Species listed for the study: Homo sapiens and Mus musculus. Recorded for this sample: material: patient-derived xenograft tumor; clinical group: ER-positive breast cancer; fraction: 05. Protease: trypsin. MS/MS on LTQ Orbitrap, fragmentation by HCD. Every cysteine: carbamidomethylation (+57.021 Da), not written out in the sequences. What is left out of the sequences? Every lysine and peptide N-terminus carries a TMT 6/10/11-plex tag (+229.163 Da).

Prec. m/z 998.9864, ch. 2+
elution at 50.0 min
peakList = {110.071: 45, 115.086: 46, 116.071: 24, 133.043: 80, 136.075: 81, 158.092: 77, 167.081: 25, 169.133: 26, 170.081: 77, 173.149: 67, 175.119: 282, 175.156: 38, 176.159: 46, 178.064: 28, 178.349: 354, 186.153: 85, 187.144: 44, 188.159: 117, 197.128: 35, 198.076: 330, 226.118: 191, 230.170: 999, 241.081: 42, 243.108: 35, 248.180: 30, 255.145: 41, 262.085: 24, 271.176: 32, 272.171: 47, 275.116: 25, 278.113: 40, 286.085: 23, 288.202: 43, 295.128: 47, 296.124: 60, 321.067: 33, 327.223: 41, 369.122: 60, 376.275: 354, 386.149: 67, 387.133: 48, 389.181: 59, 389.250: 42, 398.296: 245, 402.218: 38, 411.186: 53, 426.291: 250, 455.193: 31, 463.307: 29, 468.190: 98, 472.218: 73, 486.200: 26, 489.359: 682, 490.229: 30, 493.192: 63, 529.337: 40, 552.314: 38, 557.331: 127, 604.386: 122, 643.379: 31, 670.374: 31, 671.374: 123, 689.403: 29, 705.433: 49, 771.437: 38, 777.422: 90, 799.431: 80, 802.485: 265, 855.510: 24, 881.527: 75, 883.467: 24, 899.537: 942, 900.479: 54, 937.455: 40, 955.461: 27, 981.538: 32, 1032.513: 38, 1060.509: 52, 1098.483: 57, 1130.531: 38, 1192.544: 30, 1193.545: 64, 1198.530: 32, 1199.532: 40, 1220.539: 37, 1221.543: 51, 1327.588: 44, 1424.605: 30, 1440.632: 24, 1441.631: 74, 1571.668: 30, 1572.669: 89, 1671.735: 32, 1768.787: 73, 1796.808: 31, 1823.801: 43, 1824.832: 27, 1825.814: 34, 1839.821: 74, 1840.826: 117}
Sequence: PVMNQTCCPQYTIR - 99%
Modifications: only the fixed ones
Chemical formula: C81[13C]4H138N23[15N]O25S3
Calculated monoisotopic mass: 1995.9532 Da
Error: +2.5 ppm
Share of listed intensity explained: 36%
Bonds covered: 12 of 13
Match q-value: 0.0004
Source protein: Arginyl-tRNA--protein transferase 1 (ATE1, O95260)
Location: 65-78
Species: Homo sapiens
Matched peaks: 133.043 [immonium C(cam)], 136.075 [immonium Y], 158.092 [y1-NH3], 175.119 [y1], 230.170 [tag ion], 271.176 [y2-NH3], 288.202 [y2], 327.223 [b1], 386.149 [int(CPQ)], 389.181 [int(PQY)], 389.250 [y3], 398.296 [a2], 426.291 [b2], 490.229 [int(PQYT)], 529.337 [a3], 552.314 [y4], 557.331 [b3], 643.379 [a4], 671.374 [b4], 771.437 [a5], 777.422 [y6], 799.431 [b5], 900.479 [b6], 937.455 [y7], 1032.513 [a7], 1060.509 [b7], 1192.544 [a8], 1198.530 [y9], 1199.532 [y9 13C], 1220.539 [b8], 1221.543 [b8 13C], 1440.632 [y11], 1571.668 [y12]